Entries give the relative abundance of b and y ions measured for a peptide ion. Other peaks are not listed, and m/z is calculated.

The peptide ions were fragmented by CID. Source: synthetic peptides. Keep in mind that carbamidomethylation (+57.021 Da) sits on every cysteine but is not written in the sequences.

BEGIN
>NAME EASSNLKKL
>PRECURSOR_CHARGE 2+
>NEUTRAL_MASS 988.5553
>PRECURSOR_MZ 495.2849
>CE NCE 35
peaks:
260.1969 Th / 50.0 "y2"
388.2918 Th / 16.7 "y3"
395.2451 Th / 66.7 "y7^2+"
429.7376 Th / 66.7 "b8^2+"
430.7636 Th / 83.3 "y8^2+"
489.1940 Th / 100.0 "b5"
789.4828 Th / 50.0 "y7"
END

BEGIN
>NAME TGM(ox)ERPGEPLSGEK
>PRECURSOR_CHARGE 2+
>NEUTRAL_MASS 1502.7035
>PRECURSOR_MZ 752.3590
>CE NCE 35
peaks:
276.1554 Th / 3.0 "y2"
306.1118 Th / 1.0 "b3"
333.1768 Th / 10.0 "y3"
420.2089 Th / 25.0 "y4"
435.1544 Th / 4.0 "b4"
486.2162 Th / 1.0 "b9^2+"
533.2930 Th / 1.0 "y5"
535.2855 Th / 10.0 "y10^2+"
542.7582 Th / 1.0 "b10^2+"
586.2742 Th / 3.0 "b11^2+"
591.2555 Th / 22.0 "b5"
599.8068 Th / 2.0 "y11^2+"
614.7850 Th / 5.0 "b12^2+"
630.3457 Th / 100.0 "y6"
673.3245 Th / 9.0 "y12^2+"
679.3063 Th / 13.0 "b13^2+"
688.3083 Th / 10.0 "b6"
701.8352 Th / 8.0 "y13^2+"
745.3298 Th / 5.0 "b7"
816.4098 Th / 4.0 "y8"
874.3723 Th / 86.0 "b8"
913.4625 Th / 52.0 "y9"
971.4251 Th / 2.0 "b9"
1069.5636 Th / 12.0 "y10"
1084.5092 Th / 30.0 "b10"
1171.5413 Th / 10.0 "b11"
1198.6062 Th / 1.0 "y11"
1228.5626 Th / 5.0 "b12"
1357.6052 Th / 23.0 "b13"
END

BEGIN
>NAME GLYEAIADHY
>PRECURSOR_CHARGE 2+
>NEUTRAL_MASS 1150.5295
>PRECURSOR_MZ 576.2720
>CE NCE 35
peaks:
171.1128 Th / 4.0 "b2"
182.0812 Th / 9.0 "y1"
319.1401 Th / 12.0 "y2"
334.1761 Th / 16.0 "b3"
409.6876 Th / 1.0 "y7^2+"
434.1670 Th / 42.0 "y3"
463.2187 Th / 27.0 "b4"
485.7351 Th / 18.0 "b9^2+"
491.2193 Th / 96.0 "y8^2+"
505.2041 Th / 100.0 "y4"
534.2559 Th / 41.0 "b5"
618.2882 Th / 50.0 "y5"
647.3399 Th / 69.0 "b6"
689.3253 Th / 46.0 "y6"
718.3770 Th / 37.0 "b7"
818.3679 Th / 34.0 "y7"
833.4039 Th / 9.0 "b8"
970.4629 Th / 43.0 "b9"
981.4312 Th / 28.0 "y8"
END